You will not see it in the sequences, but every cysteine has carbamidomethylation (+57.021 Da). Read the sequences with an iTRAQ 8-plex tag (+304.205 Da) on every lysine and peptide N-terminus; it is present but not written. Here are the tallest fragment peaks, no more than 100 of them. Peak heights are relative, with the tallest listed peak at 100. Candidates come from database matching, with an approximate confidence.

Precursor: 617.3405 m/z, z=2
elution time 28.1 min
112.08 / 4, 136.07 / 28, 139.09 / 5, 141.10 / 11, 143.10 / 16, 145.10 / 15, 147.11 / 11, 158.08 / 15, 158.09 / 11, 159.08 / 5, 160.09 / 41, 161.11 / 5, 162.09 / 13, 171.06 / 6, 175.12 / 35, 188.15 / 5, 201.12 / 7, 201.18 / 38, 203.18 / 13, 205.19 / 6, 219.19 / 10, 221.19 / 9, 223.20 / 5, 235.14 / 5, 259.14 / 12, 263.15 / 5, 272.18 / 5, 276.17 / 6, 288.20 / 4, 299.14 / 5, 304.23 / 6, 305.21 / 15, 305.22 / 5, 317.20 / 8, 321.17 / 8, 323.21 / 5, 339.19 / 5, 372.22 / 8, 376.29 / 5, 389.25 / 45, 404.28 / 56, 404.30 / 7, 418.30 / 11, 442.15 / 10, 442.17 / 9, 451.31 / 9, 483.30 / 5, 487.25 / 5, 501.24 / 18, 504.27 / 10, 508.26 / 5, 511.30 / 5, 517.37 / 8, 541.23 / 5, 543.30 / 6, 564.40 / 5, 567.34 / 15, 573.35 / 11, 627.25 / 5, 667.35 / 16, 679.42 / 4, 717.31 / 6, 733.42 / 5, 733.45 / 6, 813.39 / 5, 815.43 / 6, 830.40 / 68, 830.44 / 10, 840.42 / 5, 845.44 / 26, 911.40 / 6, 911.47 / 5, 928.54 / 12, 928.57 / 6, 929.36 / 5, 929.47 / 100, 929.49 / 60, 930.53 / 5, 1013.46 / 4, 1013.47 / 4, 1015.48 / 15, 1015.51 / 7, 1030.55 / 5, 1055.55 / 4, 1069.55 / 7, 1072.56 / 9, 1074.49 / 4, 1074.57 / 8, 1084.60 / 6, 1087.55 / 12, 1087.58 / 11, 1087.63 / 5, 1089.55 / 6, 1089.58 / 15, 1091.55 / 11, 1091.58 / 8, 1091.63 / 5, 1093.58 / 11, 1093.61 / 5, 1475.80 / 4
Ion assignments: {"175.12": "y1 +R", "276.17": "y2 +T", "389.25": "y3 +L", "504.27": "y4 +D", "667.35": "y5 +Y", "830.40": "y6 +Y", "404.28": "b1 +V", "567.34": "b2 +Y", "845.44": "b4 +YD", "158.09": "y1-NH3", "259.14": "y2-NH3", "372.22": "y3-NH3", "487.25": "y4-NH3", "813.39": "y6-NH3", "376.29": "a1", "112.08": "Imm-R-NH3", "136.07": "Imm-Y"}
Possible peptides:
* VYYDLTR - almost certain, 99%
Modifications: only the fixed ones
Formula: C50[13C]7H88N13[15N]O16
Intensity explained: 30%
Bonds covered: 6 of 6
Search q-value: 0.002
Protein: 2-oxoglutarate dehydrogenase complex component E1 (Ogdh, Q60597)
Organism: Mus musculus
Order not fixed by the main ion series: none

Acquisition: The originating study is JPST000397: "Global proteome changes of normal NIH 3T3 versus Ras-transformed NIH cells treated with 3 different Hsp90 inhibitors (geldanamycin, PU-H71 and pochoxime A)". The sample is from Mus musculus. Conditions of this sample: material: cultured fibroblast cells; time: 24 h treatment; medium: DMEM with 10% fetal bovine serum; mixed in run: normal NIH-3T3 and Ras-transformed NIH-3T3 cells treated with vehicle (DMSO), geldanamycin, PU-H71 or pochoxime A. The digestion used trypsin. Spectra from TripleTOF 5600.